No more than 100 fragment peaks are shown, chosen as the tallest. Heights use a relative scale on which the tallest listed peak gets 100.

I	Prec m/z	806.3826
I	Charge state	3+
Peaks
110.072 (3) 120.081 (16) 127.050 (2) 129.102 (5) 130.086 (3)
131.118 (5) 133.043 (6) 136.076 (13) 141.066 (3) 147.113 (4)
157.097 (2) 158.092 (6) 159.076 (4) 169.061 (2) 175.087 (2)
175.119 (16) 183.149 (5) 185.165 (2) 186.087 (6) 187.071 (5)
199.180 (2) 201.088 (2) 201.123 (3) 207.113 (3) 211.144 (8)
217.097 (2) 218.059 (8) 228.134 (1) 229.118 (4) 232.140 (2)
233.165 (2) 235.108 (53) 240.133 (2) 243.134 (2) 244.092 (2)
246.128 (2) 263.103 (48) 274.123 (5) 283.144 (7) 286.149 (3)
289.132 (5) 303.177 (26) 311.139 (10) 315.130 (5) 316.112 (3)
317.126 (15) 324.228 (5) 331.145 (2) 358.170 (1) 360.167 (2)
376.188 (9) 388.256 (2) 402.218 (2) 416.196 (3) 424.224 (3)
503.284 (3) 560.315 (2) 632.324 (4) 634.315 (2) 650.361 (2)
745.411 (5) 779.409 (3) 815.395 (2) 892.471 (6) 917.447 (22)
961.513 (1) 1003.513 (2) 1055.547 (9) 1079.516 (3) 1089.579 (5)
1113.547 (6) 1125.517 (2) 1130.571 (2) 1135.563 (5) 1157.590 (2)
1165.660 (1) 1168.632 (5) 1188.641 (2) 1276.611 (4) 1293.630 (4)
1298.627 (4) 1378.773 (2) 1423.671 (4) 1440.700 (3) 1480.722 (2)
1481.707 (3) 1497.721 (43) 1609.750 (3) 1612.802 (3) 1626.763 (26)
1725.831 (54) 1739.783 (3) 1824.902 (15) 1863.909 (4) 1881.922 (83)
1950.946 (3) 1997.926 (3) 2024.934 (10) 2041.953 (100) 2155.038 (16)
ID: DFIC(+57.02)GVVEGFYGRPWTTEQR
Match confidence: 99%
Molecular formula: C109H157N29O32S
Calculated mass: 2416.1270 Da
Matched intensity: 80%
Cleavages seen: 14 of 19
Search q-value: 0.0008
Peak assignments: y17 at 2041.953, y16 at 1881.922, y14 at 1725.831, a2 at 235.108, b2 at 263.103, y12 at 1497.721, y2 at 303.177, y13 at 1626.763, y7 at 917.447, imm F at 120.081, y18 at 2155.038, y1 at 175.119, internal-C(+57.02)GV at 317.126, y15 at 1824.902, imm Y at 136.076, internal-FY at 311.139, y17-NH3 at 2024.934, b3 at 376.188, y8-H2O at 1055.547, internal-C(+57.02)G at 218.059, internal-FY-CO at 283.144, y9-NH3 at 1113.547, y1-NH3 at 158.092, imm C(cam) at 133.043, internal-EG at 187.071, internal-IC(+57.02) at 274.123, internal-GV-CO at 129.102, internal-EG-CO at 159.076, y10 at 1293.630, y10-NH3 at 1276.611, y16-H2O at 1863.909, internal-VE at 229.118, y11-NH3 at 1423.671, y2-NH3 at 286.149, y13-NH3 at 1609.750, internal-C(+57.02)GVV at 416.196, internal-VE-CO at 201.123, y11 at 1440.700, y5 at 634.315, internal-EG-H2O at 169.061, internal-IC(+57.02)G at 331.145, internal-IC(+57.02)-CO at 246.128, internal-GV at 157.097, y9 at 1130.571

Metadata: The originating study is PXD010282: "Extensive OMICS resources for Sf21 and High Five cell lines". The study covers Spodoptera frugiperda and Trichoplusia ni. Peptides were generated by digestion with trypsin. Multiply charged fragments may be listed at their singly charged m/z, since the data were charge-deconvoluted.